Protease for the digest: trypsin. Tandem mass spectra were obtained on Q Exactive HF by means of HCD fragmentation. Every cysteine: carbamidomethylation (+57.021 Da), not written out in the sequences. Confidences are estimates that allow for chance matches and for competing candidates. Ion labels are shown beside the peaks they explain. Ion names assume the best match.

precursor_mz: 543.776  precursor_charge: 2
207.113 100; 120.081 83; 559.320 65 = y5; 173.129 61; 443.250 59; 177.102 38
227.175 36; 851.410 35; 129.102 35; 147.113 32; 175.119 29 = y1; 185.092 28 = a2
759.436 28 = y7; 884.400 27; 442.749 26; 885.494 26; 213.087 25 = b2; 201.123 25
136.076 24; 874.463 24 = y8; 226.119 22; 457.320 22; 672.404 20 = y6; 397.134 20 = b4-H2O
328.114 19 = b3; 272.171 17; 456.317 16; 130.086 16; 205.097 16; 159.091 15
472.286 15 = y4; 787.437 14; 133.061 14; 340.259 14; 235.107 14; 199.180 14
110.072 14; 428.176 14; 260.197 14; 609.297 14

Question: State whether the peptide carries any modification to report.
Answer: No reportable modification.

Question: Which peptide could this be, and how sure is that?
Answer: DPDSISSPIR, probability 99%